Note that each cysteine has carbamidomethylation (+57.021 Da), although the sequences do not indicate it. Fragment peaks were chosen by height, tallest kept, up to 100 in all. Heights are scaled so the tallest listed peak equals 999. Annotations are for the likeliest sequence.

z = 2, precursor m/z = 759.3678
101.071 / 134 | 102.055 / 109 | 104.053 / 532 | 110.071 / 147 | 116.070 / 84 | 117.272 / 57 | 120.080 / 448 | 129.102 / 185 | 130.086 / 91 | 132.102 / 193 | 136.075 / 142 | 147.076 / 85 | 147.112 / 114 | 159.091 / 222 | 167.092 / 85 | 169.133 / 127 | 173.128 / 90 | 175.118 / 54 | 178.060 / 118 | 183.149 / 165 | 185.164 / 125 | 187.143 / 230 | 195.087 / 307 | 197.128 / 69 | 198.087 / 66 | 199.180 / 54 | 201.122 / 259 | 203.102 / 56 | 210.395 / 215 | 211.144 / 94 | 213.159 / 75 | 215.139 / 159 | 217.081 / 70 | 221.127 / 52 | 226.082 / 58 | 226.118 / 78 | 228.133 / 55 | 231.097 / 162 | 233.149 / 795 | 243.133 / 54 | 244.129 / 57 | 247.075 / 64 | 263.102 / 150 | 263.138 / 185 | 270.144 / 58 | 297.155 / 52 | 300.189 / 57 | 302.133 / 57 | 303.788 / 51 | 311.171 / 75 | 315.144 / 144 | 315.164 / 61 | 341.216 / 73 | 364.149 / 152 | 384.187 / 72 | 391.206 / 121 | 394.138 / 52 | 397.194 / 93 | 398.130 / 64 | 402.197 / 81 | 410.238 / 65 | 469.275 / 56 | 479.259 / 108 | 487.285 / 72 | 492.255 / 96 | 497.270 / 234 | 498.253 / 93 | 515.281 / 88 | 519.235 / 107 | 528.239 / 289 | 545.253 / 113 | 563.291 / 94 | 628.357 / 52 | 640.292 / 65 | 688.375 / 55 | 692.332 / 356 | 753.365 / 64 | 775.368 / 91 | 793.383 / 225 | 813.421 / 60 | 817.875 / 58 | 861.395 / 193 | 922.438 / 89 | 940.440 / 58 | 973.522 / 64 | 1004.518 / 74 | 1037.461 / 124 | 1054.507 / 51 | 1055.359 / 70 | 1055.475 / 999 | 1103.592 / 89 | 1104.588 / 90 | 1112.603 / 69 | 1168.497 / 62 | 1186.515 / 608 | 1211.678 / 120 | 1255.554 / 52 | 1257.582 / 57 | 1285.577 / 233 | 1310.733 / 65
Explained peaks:
- immonium E, 102.055
- immonium M, 104.053
- immonium H, 110.071
- immonium F, 120.080
- y1, 132.102
- a2, 167.092
- internal-PV-CO, 169.133
- internal-VT-CO, 173.128
- b2, 195.087
- internal-PV, 197.128
- internal-VT, 201.122
- internal-ET-CO, 203.102
- y2-H2O, 215.139
- internal-ET, 231.097
- y2, 233.149
- internal-DM, 247.075
- internal-FD, 263.102
- internal-TAE, 302.133
- internal-TFD, 364.149
- b4, 391.206
- internal-FDM, 394.138
- b8(2+), 397.194
- b5, 492.255
- internal-PVTAE, 498.253
- b10-H2O(2+), 519.235
- b10(2+), 528.239
- b6, 563.291
- b7, 692.332
- b8-H2O, 775.368
- b8, 793.383
- b9-H2O, 922.438
- b9, 940.440
- b10-H2O, 1037.461
- b10, 1055.475
- b11-H2O, 1168.497
- b11, 1186.515
- a12, 1257.582
- b12, 1285.577
Candidate sequences:
* GHPVTAETFDMVTI (0.99)
Mods: none | Precursor error: -1.4 ppm | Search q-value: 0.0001 | Termini: one end was not made by the enzyme | Order not fixed by the main ion series: G1-H2, P3-V4

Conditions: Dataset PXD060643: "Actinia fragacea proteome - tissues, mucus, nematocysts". Sample from Actinia fragacea. Recorded for this sample: extract: SDT buffer protein extract, trypsin digest. Digest: trypsin. Spectra were acquired by HCD fragmentation; the instrument was Q Exactive HF.